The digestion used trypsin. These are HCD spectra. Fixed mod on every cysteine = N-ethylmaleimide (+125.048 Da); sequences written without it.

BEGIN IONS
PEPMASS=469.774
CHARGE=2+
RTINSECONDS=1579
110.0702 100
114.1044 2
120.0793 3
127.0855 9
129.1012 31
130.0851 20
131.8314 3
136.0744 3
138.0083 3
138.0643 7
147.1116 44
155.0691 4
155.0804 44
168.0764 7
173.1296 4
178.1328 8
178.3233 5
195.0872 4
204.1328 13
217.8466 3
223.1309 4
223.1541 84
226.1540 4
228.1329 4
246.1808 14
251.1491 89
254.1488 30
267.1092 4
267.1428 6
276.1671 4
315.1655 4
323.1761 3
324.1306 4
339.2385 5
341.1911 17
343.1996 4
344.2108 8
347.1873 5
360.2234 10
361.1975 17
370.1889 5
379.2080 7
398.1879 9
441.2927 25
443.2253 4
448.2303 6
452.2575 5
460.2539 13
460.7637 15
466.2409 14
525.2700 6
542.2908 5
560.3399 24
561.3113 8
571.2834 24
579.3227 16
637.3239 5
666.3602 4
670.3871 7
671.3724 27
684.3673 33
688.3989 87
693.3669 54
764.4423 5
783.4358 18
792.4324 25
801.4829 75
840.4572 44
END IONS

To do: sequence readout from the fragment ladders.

For precursor m/z 469.774 and charge 2+: neutral mass 937.533 Da.

Here is the y series, read from the C-terminus and starting from water plus a proton (19.018):
y1 147.1116: +128.0938 = K
y2 246.1808: +99.0692 = V
y3 360.2234: +114.0426 = N
y5 560.3399: +200.1165 = possibly L/I + S, or T + V (order not shown)
y6 688.3989: +128.0590 = Q
y7 801.4829: +113.0840 = L/I
Mass difference, last y ion to MH+: 137.06 = H

b series, N-terminal residue first, counted from a proton (1.007):
b2 251.1491: +250.1418 = possibly H + L/I (order not shown)
b3 379.2080: +128.0589 = Q
b4 466.2409: +87.0329 = S
b5 579.3227: +113.0818 = L/I
b6 693.3669: +114.0442 = N
b7 792.4324: +99.0655 = V
From the final b ion to the full peptide (MH+, water subtracted): 128.10 = K

The peptide assignment is HLQSLNVK, for which the calculated mass is 937.535 Da. These steps cannot tell L from I.

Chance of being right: 99%
Peak identities: imm(H) = 110.0702; b2 = 251.1491; y6 = 688.3989; a2 = 223.1541; y7 = 801.4829; b6 = 693.3669; y1 = 147.1116; y1-H2O = 129.1012; y6-NH3 = 671.3724; b7 = 792.4324; y5 = 560.3399; y1-NH3 = 130.0851; b3-H2O = 361.1975; b5 = 579.3227; precursor-H2O^2 = 460.7637; y2 = 246.1808; b4 = 466.2409; y3 = 360.2234; b5-H2O = 561.3113; y6-H2O = 670.3871; b3 = 379.2080; b4-H2O = 448.2303; a7 = 764.4423; b6^2 = 347.1873; y3-NH3 = 343.1996; int QSLN = 443.2253; int SLN = 315.1655; int LN = 228.1329